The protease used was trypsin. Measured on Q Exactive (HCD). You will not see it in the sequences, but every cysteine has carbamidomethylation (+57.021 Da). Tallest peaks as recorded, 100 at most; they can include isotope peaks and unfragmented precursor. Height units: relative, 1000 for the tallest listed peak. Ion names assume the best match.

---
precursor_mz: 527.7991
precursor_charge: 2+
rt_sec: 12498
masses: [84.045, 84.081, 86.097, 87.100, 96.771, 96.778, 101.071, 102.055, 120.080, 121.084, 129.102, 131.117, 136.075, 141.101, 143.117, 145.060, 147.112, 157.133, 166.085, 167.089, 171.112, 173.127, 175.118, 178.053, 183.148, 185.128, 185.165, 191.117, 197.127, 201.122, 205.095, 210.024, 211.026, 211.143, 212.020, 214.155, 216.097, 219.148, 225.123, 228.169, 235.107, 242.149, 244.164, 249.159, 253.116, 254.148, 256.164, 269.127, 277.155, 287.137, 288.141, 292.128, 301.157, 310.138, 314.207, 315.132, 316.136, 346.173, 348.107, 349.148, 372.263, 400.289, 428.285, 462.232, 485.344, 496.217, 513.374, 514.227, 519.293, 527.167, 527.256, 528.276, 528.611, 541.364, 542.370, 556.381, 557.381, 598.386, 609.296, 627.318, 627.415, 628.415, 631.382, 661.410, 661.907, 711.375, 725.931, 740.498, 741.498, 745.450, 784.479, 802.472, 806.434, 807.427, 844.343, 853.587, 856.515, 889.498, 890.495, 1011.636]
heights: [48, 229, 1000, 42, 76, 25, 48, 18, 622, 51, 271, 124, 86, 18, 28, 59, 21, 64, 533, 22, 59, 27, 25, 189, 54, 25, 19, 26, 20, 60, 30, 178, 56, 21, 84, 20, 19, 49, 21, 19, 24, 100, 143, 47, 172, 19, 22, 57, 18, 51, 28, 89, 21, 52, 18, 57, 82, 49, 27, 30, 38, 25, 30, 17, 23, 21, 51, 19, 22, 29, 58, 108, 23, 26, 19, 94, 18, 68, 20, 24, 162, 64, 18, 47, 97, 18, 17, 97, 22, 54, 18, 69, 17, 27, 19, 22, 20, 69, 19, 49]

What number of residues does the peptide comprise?
Peptide length = 10 residues.

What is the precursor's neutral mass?
Neutral mass = 2 × (m/z − 1.00728) = 1053.584 Da.

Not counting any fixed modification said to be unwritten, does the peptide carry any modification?
Nope.

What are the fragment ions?
y1 166.09
y2 253.12
y3 310.14
y5 514.23
y6 627.32
b2 228.17
b4 428.29
b5 541.36
b6 598.39
b7 745.45
b8 802.47
b9 889.50
y2-18 235.11
y3-18 292.13
y5-18 496.22
y6-18 609.30
b2-17 211.14
b8-18 784.48
a4 400.29
a5 513.37
prec-17^2 519.29
internal LG-28 143.12
internal GS 145.06
internal LG 171.11
internal SI-28 173.13
internal SI 201.12
internal GF 205.10
internal SIL 314.21
internal GFGS 349.15
imm(K-17) 84.08
imm(L/I) 86.10
imm(F) 120.08
imm(L/I) iso1 87.10
imm(F) iso1 121.08
y1 iso1 167.09
b5 iso1 542.37
b9 iso1 890.50

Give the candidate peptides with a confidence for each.
KVSILGFGSF (confidence 99%)

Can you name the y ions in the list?
y1, y2, y3, y5 and y6.